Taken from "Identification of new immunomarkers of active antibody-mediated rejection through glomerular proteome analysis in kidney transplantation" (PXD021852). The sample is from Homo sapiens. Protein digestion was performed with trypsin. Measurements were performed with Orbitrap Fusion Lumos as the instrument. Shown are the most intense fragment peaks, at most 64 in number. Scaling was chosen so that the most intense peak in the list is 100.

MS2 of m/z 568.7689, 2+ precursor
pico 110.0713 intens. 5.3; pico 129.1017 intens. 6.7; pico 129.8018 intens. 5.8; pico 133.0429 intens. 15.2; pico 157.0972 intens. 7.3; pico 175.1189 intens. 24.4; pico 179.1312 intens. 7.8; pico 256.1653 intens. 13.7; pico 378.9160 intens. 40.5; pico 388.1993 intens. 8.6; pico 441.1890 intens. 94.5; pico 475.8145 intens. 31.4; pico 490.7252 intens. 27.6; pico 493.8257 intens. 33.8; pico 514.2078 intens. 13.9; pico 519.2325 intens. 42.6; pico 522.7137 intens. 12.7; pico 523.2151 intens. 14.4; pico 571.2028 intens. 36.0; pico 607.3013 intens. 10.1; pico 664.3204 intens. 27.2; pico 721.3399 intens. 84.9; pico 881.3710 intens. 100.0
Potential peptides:
* VGVC[Carbamidomethyl]GGSC[Carbamidomethyl]K[Carbamidomethyl]R: 75%
* none of these: 25%
Interpreted peaks: 129.1017 a2; 133.0429 Imm-C(cam); 157.0972 b2; 175.1189 y1; 256.1653 b3; 441.1890 y7 2+; 490.7252 y8 2+; 519.2325 y9 2+; 607.3013 y4; 664.3204 y5; 721.3399 y6; 881.3710 y7